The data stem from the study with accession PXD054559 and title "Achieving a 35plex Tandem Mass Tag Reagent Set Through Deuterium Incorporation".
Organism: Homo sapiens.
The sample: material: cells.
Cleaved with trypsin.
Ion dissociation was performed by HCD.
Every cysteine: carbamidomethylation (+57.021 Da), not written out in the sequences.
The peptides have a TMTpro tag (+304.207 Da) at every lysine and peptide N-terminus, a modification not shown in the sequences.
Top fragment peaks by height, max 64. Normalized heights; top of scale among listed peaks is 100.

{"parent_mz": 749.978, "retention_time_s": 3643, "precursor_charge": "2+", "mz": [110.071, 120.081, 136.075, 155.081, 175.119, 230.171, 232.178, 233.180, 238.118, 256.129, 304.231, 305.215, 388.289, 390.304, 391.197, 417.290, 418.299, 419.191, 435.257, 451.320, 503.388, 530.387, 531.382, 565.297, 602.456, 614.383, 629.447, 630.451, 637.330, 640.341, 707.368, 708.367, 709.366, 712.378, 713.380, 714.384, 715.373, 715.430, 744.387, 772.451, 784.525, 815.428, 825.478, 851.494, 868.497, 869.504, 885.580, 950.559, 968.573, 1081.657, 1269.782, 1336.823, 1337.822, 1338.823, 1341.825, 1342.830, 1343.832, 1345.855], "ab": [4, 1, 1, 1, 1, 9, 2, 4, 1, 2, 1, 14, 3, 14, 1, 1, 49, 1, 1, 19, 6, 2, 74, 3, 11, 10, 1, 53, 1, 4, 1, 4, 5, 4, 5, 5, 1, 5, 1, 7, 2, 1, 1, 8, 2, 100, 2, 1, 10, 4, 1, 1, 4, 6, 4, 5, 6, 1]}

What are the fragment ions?
y(5): 869.504
b(2): 531.382
b(3): 630.451
b(1): 418.299
y(1): 451.320
a(1): 390.304
intact tag: 305.215
a(3): 602.456
y(2): 614.383
y(6): 968.573
y(5)-H2O: 851.494
y(4): 772.451
a(2): 503.388
y(3): 715.430
y(7): 1081.657
int PGT: 256.129
b(5): 784.525
b(6): 885.580
int PGTY: 419.191
int PGT-H2O: 238.118
y(6)-H2O: 950.559
int PG: 155.081
imm(Y): 136.075
y(5)^2+: 435.257

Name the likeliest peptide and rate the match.
LLVPGTYK
Confidence: 99%

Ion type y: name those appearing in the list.
y1, y2, y3, y4, y5, y6 and y7.

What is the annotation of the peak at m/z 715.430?
The peak at m/z 715.430 belongs to y(3), i.e. the last 3 residues (TYK), charge 1+.

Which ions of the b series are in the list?
b1, b2, b3, b5 and b6.